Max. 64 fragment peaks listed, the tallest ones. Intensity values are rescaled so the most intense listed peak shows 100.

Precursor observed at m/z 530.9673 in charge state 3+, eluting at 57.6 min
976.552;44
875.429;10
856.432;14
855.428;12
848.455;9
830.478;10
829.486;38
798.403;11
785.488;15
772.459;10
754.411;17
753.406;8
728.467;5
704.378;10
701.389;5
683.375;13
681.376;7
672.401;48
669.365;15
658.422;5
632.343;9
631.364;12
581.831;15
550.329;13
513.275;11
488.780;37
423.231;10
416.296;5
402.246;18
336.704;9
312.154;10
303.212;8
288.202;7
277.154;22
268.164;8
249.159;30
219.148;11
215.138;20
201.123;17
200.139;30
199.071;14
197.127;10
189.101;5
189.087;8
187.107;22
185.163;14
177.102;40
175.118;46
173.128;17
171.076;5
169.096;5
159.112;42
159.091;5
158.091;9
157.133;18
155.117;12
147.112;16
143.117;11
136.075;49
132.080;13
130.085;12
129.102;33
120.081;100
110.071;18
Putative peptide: ESIVSVFGNELIRK, probability 99%
Molecular formula: C71H119N19O22 | Calculated mass: 1589.8777 Da | Share of listed intensity explained: 35% | From protein: Plastid lipid-associated protein/fibrillin conserved domain-containing protein (PTTT1_LOCUS33676, A0A8J9T7L4) | Protein positions: 167-180 | Order not shown by the fragments: E1-I3, S5-V6, E10-L11
Peak annotations:
y1: 147.112
y2: 303.212
y3: 416.296
y5: 658.422
y6: 772.459
y7: 829.486
y8: 976.552
y8^2: 488.780
y10^2: 581.831
y11^2: 631.364
y1-H2O: 129.102
y1-NH3: 130.085
y3-NH3^2: 200.139
b2-H2O: 199.071
b3-H2O: 312.154
a2: 189.087
immonium F: 120.081

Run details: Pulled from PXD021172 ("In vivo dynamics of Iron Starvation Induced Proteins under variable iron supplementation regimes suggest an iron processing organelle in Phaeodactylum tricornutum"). Material from Phaeodactylum tricornutum was analysed. Sample conditions: material: cells. Enzymatic digestion was performed using trypsin. The instrument used was Q Exactive Plus.